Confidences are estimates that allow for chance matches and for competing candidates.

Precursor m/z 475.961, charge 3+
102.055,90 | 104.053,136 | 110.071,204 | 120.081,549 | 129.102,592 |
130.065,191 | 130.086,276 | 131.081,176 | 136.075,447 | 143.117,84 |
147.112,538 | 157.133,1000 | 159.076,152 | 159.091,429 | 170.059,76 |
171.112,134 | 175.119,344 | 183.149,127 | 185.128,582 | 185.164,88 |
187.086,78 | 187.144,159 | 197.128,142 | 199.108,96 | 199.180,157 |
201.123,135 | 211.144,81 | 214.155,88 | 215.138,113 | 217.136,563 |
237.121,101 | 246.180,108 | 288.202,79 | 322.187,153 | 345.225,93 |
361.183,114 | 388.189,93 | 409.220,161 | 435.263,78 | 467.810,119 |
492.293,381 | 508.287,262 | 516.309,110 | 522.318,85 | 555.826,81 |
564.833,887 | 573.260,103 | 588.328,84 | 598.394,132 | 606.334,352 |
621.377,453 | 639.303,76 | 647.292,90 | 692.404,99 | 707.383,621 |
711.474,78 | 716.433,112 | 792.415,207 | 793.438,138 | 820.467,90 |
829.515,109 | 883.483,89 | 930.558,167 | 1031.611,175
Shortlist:
1) ALLPTTLKNDLVK, confident
Matched intensity: 38%
Bonds covered: 9 of 12
Protein: Signal recognition particle subunit SRP68 (100123460, A0A7M7GC05)
Protein positions: 439-451
Protein's organism: Nasonia vitripennis
Residues whose order the peaks leave open: A1-L2, N9-L11
Interpreted peaks:
129.102: y1-H2O+
130.086: y1-NH3+
147.112: y1+
157.133: a2+
185.128: b2+
246.180: y2+
516.309: y9++
555.826: y10-H2O++
564.833: y10++
588.328: y5+
621.377: y11++
716.433: y6+
829.515: y7+
930.558: y8+
1031.611: y9+

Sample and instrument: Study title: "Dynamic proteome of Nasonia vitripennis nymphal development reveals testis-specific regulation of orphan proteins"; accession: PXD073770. Species sampled: Nasonia vitripennis. Peptides were generated by digestion with trypsin. The data come from Q Exactive HF.